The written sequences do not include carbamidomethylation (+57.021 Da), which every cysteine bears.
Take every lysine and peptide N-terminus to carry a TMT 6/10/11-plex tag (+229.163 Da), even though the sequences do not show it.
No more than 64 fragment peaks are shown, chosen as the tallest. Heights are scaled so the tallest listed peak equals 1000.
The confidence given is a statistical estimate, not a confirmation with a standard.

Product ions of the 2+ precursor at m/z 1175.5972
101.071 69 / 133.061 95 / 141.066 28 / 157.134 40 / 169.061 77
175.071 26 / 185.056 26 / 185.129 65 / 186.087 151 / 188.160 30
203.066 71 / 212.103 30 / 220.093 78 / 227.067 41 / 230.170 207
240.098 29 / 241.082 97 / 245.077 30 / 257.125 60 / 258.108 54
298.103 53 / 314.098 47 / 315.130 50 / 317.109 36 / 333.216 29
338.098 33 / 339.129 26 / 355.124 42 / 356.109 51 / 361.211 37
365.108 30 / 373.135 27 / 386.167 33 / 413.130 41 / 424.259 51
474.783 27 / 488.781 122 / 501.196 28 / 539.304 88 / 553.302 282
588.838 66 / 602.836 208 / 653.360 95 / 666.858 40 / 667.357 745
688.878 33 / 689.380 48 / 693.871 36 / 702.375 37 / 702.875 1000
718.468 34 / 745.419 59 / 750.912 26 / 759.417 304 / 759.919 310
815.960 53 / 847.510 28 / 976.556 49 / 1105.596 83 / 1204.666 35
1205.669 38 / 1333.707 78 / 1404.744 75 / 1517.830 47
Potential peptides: {"MKEEEVEALLAGQEDSN": "almost certain"}
PTMs: only the fixed ones; Calculated monoisotopic mass: 2349.1776 Da; Mass error: +1.0 ppm; Explained intensity: 50%; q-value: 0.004; From protein: Myosin light chain 1/3, skeletal muscle isoform (Myl1, P05977); Precursor neutral mass: 2349.180 Da; Termini: one end was not made by the enzyme; Order not fixed by the main ion series: A11-D15
Fragment assignments:
imm(Q)	101.071
y1	133.061
y2-NH3	203.066
y2	220.093
tag ion	230.170
internal AGQ	257.125
internal GQE	315.130
y3-H2O	317.109
a1	333.216
internal QED-H2O	355.124
b1	361.211
internal QED	373.135
internal AGQE	386.167
b8-H2O²⁺	693.871
b8²⁺	702.875
b2	718.468
b9²⁺	759.417
b9²⁺ isotope	759.919
b10²⁺	815.960
b3	847.510
b4	976.556
b5	1105.596
b6	1204.666
b6 isotope	1205.669
b7	1333.707
b8	1404.744
b9	1517.830

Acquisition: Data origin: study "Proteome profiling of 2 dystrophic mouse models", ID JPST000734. The sample analysed here came from Mus musculus. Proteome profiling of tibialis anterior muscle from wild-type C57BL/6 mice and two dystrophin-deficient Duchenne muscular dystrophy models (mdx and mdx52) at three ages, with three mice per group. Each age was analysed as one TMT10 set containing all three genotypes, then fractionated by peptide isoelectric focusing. Sample conditions: strain: C57BL/6 background; material: tibialis anterior muscle; health: mixed: healthy and Duchenne muscular dystrophy models; multiplexed genotypes: wild type, mdx, mdx52 (3 mice each); fraction: IEF fraction 07. Cleaved with trypsin. MS instrument: Q Exactive | fragmentation: HCD.